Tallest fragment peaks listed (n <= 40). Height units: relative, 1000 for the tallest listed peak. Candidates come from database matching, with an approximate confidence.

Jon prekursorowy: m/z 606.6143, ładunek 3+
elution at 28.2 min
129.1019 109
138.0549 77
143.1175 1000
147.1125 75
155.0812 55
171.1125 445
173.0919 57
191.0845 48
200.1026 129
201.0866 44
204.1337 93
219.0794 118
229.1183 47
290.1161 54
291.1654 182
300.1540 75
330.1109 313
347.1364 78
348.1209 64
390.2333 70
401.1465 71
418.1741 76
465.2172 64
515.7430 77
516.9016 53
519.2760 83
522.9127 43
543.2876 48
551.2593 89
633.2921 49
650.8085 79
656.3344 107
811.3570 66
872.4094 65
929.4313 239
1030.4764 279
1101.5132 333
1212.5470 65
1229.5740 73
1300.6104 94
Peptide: AVEAM[Oxidation]AQATGSEHEVSGK (99%)
Order taken from the database: A1-V2, A4-M5, S11-E12
Peak identities:
y1-H2O+ 129.1019
a2+ 143.1175
y1+ 147.1125
internal AT-H2O 155.0812
b2+ 171.1125
internal AT 173.0919
internal AM[Oxidation]-CO 191.0845
internal AQ 200.1026
internal EA 201.0866
y2+ 204.1337
internal AM[Oxidation] 219.0794
internal VE 229.1183
internal AM[Oxidation]A 290.1161
y3+ 291.1654
b3+ 300.1540
internal EAM[Oxidation]-H2O 330.1109
internal M[Oxidation]AQ 347.1364
internal EAM[Oxidation] 348.1209
y4+ 390.2333
internal AM[Oxidation]AQ 418.1741
y9++ 465.2172
y10++ 515.7430
y5+ 519.2760
y11++ 551.2593
y13++ 650.8085
y6+ 656.3344
y8+ 872.4094
y9+ 929.4313
y10+ 1030.4764
y11+ 1101.5132
y12-NH3+ 1212.5470
y12+ 1229.5740
y13+ 1300.6104

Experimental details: Sample from Marchantia polymorpha. Digestion was done with trypsin. Acquisition details: instrument Orbitrap Exploris 480, fragmentation HCD.